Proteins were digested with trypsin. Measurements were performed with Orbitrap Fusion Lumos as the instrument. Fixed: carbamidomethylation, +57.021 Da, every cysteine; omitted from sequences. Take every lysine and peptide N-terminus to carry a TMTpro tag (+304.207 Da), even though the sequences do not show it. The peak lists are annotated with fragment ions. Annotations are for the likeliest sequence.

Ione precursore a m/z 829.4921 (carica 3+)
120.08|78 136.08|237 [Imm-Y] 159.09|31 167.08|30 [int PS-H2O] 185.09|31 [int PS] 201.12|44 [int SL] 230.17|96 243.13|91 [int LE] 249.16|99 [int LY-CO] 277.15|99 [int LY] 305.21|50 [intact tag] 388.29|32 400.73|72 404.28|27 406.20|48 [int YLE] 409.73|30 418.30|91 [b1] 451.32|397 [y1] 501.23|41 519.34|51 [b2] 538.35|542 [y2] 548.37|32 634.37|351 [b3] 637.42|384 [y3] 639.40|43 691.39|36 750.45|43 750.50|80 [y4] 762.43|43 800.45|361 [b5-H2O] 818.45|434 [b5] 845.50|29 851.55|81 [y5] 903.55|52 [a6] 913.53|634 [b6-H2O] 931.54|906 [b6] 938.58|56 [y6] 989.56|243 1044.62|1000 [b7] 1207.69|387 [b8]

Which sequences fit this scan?
  LTDPSLLYLEVSTLVSK, probability 99%

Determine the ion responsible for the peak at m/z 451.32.
m/z 451.32 is due to y1, that is, the last residue (K), charge 1+.

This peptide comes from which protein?
Exocyst complex component 3 (Exoc3, Q6KAR6), residues 678 to 694.

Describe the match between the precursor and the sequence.
Theoretical m/z 829.4920; mass error +0.2 ppm.